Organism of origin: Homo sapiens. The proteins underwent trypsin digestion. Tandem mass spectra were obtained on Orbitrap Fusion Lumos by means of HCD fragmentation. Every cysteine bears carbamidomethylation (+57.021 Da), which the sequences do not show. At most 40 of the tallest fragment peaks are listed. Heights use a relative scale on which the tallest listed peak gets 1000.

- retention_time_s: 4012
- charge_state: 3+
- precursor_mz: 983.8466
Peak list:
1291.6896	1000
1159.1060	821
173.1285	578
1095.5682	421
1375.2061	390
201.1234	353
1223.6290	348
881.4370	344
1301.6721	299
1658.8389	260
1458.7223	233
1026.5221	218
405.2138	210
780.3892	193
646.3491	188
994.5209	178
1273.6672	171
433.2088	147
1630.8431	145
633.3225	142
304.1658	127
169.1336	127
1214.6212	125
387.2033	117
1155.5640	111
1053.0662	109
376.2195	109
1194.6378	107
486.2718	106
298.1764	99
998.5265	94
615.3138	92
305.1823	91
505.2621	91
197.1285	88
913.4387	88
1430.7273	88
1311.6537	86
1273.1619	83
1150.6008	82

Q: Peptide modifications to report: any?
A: Negative.

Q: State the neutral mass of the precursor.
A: Take the m/z, subtract 1.00728, multiply what remains by 3, and you get 2948.518 Da.

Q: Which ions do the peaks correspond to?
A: 1291.6896 (y12), 1159.1060 (b22^2), 173.1285 (a2), 1095.5682 (y10), 1375.2061 (y26^2), 201.1234 (b2), 1223.6290 (y23^2), 881.4370 (y8), 1301.6721 (y25^2), 1658.8389 (b16), 1458.7223 (b14), 405.2138 (b4), 780.3892 (y7), 646.3491 (y12^2), 994.5209 (y9), 1273.6672 (y24^2 isotope), 433.2088 (int(FGVE)), 1630.8431 (a16), 633.3225 (b6), 304.1658 (int(VFG)), 169.1336 (int(PV-CO)), 1214.6212 (b23-NH3^2), 387.2033 (b4-H2O), 1053.0662 (y20^2), 376.2195 (y4), 1194.6378 (y11), 486.2718 (b5-H2O), 298.1764 (int(SIP)), 615.3138 (b6-H2O), 305.1823 (y3), 505.2621 (y5), 197.1285 (int(PV)), 1430.7273 (a14), 1273.1619 (y24^2), 1150.6008 (b22-NH3^2)

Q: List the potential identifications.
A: {"TVFGVEPDLTREGGSIPVTLTFQEATGK": "near certain, 99%"}